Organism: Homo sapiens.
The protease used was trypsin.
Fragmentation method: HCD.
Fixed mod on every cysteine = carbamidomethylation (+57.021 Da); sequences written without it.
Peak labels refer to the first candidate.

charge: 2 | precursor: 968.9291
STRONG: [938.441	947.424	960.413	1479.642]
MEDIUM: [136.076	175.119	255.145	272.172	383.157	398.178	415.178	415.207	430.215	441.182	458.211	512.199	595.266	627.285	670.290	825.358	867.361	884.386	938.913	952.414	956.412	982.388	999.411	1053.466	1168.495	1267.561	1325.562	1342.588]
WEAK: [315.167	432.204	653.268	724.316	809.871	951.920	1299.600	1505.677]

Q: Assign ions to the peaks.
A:
175.119: y1 +R
272.172: y2 +P
432.204: y3 +C
595.266: y4 +Y
724.316: y5 +E
825.358: y6 +T
938.441: y7 +I
1053.466: y8 +D
1168.495: y9 +D
1267.561: y10 +V
1479.642: y12 +PD
458.211: b4
670.290: b6 +PD
884.386: b8 +VD
999.411: b9 +D
1342.588: b12 +ITE
255.145: y2-17
415.178: y3-17
441.182: b4-17
653.268: b6-17
867.361: b8-17
982.388: b9-17
1325.562: b12-17
430.215: a4
960.413: prec-17^2
136.076: immonium Y

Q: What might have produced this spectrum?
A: (carb)-SGNRPDVDDITEYCPR
Reliability: very strong
Runners-up: nothing close

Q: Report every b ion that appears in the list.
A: b4, b6, b8, b9 and b12.

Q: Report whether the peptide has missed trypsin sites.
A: None present.

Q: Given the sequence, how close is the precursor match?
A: The mass error is +2.9 ppm, as the calculated m/z is 968.9263.